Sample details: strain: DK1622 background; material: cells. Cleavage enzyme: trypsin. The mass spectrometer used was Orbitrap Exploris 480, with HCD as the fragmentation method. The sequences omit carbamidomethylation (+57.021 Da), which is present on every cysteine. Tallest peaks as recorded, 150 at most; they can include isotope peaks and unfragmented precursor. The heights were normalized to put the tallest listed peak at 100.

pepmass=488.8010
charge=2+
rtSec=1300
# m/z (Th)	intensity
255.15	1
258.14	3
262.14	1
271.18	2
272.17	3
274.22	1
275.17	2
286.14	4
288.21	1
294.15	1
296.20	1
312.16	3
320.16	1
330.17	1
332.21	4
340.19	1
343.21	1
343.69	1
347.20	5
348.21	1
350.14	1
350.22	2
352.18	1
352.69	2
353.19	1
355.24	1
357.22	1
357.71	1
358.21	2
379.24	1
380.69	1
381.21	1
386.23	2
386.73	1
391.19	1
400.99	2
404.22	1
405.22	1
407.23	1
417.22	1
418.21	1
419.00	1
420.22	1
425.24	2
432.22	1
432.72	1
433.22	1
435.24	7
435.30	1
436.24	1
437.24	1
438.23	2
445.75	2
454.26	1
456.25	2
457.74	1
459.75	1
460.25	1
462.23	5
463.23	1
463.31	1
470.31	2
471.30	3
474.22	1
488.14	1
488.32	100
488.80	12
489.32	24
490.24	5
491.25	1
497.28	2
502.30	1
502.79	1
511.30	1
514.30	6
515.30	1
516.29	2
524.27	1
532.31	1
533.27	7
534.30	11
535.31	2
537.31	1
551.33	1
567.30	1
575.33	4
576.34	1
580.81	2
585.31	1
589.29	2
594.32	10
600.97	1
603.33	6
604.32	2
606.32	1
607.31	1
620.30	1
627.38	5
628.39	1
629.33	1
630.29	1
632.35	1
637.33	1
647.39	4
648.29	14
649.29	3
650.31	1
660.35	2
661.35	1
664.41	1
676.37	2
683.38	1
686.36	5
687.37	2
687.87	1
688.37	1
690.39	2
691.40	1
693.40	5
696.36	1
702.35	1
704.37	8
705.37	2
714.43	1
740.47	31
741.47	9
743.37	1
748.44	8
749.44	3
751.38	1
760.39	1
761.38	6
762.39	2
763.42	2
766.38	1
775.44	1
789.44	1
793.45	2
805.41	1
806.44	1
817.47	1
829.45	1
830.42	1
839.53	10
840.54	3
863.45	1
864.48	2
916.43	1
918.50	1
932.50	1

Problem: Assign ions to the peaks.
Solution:
514.30 → y4
627.38 → y5
740.47 → y6
839.53 → y7
350.22 → b3
463.31 → b4
497.28 → y4-17
332.21 → b3-18
488.80 → precursor^2
515.30 → y4+i
628.39 → y5+i
741.47 → y6+i
840.54 → y7+i

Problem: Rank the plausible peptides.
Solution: HVLLPLER, 95%
Probably mixed in: LAELAVAYK (2+, m/z 489.29): y3 381.21, y6 664.41, y7 793.45, y8 864.48